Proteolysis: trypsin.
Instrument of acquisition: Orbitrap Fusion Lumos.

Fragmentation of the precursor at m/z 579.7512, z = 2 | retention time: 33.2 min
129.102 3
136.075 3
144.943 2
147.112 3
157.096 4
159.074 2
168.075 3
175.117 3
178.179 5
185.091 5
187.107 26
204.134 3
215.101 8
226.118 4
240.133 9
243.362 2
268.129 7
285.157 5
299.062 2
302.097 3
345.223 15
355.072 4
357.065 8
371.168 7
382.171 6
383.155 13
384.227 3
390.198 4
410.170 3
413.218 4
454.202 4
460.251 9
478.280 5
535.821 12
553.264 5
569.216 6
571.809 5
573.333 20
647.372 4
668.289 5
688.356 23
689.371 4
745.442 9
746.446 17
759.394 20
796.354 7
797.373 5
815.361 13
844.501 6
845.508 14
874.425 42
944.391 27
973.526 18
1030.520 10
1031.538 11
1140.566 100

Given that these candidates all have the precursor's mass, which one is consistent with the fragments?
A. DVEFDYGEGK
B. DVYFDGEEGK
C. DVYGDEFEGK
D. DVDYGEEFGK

A.

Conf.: very high, 99%
Fragment matches: 944.391 is y8 | 187.107 is a2 | 815.361 is y7 | 215.101 is b2 | 268.129 is y5-H2O^2 | 553.264 is y5 | 668.289 is y6 | 390.198 is y4 | 147.112 is y1 | 204.134 is y2 | 129.102 is y1-H2O | 136.075 is Y immonium